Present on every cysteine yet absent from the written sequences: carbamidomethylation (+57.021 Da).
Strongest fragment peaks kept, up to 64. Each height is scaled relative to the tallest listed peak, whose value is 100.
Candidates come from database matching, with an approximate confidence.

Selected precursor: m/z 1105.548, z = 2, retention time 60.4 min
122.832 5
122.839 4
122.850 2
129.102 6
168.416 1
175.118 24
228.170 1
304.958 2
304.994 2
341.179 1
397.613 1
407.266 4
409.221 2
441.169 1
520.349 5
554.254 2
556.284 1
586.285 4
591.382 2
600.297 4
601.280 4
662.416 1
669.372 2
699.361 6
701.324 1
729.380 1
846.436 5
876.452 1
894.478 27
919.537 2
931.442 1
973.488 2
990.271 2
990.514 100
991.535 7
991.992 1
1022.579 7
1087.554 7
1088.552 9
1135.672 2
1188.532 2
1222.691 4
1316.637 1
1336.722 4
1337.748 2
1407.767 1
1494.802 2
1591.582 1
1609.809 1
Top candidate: VKEEDDSANSLKPGALFFSR
Confidence: firm, 99%
Modified residues: none | Matched intensity: 31% | Bond coverage: 13 of 19 | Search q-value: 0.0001 | Source protein: DNA repair protein XRCC1 (Xrcc1, Q60596) | Species: Mus musculus | Precursor neutral mass: 2209.081 Da
Annotated peaks: 175.118 -> y1, 409.221 -> y3, 556.284 -> y4, 669.372 -> y5, 894.478 -> y8, 1022.579 -> y9, 1135.672 -> y10, 1222.691 -> y11, 1336.722 -> y12, 1407.767 -> y13, 1494.802 -> y14, 1609.809 -> y15, 228.170 -> b2, 601.280 -> b5, 1188.532 -> b11, 1316.637 -> b12

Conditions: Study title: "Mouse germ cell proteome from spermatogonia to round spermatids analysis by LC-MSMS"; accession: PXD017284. Material from Mus musculus was analysed. Protease: trypsin. Acquired on Q Exactive HF with HCD.